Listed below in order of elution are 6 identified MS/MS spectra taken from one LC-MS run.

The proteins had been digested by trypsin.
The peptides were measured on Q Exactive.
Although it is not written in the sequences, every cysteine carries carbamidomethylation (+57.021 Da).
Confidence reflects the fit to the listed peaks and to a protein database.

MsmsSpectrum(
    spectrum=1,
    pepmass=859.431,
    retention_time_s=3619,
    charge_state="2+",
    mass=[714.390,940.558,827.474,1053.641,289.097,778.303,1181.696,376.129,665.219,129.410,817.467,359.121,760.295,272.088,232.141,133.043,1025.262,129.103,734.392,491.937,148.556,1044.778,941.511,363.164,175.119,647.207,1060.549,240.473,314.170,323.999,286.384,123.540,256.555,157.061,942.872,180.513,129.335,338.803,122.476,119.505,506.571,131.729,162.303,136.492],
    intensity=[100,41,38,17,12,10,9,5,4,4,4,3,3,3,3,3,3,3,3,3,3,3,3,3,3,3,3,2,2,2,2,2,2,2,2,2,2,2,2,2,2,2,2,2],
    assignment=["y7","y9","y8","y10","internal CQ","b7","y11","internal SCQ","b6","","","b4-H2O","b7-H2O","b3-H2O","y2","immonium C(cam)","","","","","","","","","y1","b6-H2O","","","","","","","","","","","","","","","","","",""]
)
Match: DSSSCQIIIPQSAVGR (90%)
Measured neutral mass: 1716.847 Da

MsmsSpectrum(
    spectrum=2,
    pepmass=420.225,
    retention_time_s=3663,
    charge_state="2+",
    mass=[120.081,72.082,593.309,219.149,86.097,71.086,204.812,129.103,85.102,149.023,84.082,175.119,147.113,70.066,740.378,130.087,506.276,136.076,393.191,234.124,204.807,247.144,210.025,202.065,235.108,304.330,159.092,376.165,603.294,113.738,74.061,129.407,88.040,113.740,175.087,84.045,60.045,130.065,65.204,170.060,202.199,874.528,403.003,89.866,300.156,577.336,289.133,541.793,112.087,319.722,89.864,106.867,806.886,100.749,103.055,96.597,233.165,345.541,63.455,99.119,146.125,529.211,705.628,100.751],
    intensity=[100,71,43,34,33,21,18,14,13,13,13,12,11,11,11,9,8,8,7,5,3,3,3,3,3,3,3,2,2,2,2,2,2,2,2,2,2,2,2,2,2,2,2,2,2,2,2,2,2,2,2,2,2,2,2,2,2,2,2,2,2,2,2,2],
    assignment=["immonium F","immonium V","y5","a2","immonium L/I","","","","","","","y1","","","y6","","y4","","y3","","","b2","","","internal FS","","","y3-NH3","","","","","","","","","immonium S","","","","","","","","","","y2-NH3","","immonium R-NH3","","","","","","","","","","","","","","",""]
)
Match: VFSLSMR (98%)
Measured neutral mass: 838.435 Da

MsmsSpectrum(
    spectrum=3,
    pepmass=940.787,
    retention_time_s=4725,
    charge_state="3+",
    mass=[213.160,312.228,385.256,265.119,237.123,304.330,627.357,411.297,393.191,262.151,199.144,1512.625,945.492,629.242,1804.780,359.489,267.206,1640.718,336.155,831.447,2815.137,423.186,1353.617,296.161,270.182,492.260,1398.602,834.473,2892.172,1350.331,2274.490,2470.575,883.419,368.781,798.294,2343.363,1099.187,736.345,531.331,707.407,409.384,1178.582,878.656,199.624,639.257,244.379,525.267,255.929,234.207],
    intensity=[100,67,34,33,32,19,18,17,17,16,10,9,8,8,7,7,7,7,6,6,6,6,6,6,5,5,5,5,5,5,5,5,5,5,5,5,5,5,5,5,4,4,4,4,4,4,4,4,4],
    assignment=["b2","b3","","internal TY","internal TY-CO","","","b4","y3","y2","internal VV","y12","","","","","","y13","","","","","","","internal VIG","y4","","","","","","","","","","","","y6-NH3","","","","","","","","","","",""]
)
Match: VLVVIGGDTYYKDEEEQENFVMSR (90%)
Measured neutral mass: 2819.339 Da

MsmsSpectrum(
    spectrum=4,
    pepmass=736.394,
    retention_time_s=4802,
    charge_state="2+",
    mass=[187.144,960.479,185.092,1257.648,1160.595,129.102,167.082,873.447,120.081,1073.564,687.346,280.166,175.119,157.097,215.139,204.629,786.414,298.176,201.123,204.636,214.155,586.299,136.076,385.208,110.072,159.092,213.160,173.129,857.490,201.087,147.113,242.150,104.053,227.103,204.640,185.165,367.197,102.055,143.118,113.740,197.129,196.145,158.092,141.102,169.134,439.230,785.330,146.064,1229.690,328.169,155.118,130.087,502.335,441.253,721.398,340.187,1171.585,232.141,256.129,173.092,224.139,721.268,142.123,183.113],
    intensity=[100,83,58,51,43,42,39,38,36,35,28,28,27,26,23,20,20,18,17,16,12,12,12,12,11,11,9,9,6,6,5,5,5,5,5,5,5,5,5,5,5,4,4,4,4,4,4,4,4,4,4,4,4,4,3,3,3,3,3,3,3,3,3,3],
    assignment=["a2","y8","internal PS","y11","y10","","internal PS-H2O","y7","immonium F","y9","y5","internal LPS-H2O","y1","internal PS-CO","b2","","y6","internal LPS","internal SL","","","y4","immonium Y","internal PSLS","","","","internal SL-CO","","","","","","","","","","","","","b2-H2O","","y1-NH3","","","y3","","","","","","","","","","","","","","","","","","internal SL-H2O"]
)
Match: TLPSLSSVTFTYR (99%)
Measured neutral mass: 1470.773 Da

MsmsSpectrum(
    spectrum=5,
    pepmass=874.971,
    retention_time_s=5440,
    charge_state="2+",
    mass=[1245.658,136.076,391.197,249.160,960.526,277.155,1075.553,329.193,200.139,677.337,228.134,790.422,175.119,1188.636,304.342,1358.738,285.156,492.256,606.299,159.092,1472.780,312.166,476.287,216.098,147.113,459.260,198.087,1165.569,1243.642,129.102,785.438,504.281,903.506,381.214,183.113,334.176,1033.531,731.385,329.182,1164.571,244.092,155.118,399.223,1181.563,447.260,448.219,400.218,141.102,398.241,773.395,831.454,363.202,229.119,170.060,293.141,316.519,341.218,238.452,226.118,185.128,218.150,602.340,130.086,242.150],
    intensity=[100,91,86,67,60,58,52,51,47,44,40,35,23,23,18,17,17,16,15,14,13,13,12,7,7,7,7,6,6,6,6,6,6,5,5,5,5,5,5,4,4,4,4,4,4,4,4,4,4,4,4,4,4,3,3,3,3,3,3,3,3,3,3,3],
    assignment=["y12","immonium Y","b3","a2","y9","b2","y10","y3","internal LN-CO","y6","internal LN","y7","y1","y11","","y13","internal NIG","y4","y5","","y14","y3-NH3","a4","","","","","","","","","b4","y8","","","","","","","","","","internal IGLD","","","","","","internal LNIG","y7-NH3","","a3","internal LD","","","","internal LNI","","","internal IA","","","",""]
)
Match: YLNIGLDGIIANYPGR (99%)
Measured neutral mass: 1747.927 Da

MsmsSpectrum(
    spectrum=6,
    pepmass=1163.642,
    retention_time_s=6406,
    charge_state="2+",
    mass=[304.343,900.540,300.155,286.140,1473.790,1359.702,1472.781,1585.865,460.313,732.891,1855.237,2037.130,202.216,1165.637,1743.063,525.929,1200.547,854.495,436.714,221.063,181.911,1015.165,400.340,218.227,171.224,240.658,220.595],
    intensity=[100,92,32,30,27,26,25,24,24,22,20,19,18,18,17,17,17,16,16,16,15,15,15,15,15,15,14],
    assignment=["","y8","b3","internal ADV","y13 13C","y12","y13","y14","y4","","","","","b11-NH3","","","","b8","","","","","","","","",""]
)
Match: IADVLTQLLQSEDPTELTIVK (90%)
Measured neutral mass: 2325.269 Da